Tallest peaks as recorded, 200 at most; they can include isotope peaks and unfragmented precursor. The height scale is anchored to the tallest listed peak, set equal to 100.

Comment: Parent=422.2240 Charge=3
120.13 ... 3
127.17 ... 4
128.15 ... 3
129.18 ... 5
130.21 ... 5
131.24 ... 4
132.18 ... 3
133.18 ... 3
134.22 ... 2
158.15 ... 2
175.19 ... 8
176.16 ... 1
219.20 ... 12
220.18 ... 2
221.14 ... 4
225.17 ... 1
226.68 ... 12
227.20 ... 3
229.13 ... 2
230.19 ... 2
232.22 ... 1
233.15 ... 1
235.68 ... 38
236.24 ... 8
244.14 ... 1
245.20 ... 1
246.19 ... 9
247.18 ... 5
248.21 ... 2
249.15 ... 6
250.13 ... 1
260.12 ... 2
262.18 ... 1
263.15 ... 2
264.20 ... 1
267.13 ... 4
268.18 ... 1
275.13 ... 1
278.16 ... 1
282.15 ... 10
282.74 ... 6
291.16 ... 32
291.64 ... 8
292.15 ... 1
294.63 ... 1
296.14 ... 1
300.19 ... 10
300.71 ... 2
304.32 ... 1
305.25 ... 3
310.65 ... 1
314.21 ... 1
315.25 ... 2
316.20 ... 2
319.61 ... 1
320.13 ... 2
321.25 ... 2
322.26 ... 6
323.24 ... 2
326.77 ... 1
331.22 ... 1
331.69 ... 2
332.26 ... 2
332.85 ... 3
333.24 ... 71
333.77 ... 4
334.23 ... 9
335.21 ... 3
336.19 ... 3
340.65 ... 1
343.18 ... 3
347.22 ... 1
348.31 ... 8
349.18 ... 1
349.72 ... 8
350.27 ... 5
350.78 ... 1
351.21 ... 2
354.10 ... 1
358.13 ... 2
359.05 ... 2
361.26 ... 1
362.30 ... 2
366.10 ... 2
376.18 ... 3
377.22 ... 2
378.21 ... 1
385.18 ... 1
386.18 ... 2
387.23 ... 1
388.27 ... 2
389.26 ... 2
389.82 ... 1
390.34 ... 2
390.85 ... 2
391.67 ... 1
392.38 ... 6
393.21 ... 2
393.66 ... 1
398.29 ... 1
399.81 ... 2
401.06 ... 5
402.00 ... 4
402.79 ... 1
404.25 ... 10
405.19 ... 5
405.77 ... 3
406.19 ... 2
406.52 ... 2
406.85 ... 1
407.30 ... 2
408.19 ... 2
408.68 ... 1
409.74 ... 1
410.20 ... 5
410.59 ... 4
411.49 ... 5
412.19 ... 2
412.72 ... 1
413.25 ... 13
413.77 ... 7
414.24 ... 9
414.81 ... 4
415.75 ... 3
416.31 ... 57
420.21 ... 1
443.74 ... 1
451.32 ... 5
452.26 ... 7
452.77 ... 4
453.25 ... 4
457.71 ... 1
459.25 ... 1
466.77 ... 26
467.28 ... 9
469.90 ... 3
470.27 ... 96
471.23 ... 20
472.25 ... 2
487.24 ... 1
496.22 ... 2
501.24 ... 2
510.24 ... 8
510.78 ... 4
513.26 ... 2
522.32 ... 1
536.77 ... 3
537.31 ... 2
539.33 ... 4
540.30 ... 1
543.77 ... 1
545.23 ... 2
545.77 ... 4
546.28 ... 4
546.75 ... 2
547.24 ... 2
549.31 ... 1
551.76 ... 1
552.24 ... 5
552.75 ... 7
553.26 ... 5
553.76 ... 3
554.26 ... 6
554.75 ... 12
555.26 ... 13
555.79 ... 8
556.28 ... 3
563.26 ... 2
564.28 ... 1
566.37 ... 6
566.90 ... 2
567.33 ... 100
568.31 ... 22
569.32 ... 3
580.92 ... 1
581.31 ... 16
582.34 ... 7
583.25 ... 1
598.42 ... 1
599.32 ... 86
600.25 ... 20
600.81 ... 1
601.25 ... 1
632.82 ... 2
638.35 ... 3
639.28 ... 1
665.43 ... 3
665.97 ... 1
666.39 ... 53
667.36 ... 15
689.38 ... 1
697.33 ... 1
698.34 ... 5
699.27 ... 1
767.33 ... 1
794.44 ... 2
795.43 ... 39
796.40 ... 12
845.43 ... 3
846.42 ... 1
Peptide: (+304.21)-DFVEHSAR
Chance of being right: 99%
Mods: a TMTpro tag on the N-terminus | Explained intensity: 60% | Cleavages seen: 7 of 7 | Protein match: Phosphoenolpyruvate carboxykinase [GTP], mitochondrial (PCK2, Q16822) | Position in protein: 46-53 | Measured neutral mass: 1263.650 Da
Assignments:
- 175.19: y1
- 246.19: y2
- 333.24: y3
- 470.27: y4
- 235.68: y4²⁺
- 599.32: y5
- 300.19: y5²⁺
- 698.34: y6
- 349.72: y6²⁺
- 845.43: y7
- 567.33: b2
- 666.39: b3
- 795.43: b4
- 466.77: b5²⁺
- 226.68: y4-H2O²⁺
- 581.31: y5-H2O
- 291.16: y5-H2O²⁺
- 539.33: a2
- 638.35: a3
- 416.31: precursor-H2O³⁺
- 120.13: immonium F
- 471.23: y4 13C
- 568.31: b2 13C
- 582.34: y5-H2O 13C
- 600.25: y5 13C
- 667.36: b3 13C
- 699.27: y6 13C
- 796.40: b4 13C
- 846.42: y7 13C

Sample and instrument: Taxon: Homo sapiens. Sample conditions: strain: Ramos; material: cells; extract: streptavidin enrichment of probe-labelled proteins (protein-directed ABPP); method: TMT multiplex, MS3, Orbitrap; multiplexed conditions: DMSO or competitors FWG-1A, FWG-1B, FWG-2A, FWG-2B (50 µM, 3 h) followed by alkyne probes FWG-3A, FWG-3B, FWG-4A, FWG-4B (10 µM, 1 h); fraction: 04. Digest: trypsin. Fragmentation used: CID. Fragment masses are of low resolution, good to about 0.5 m/z.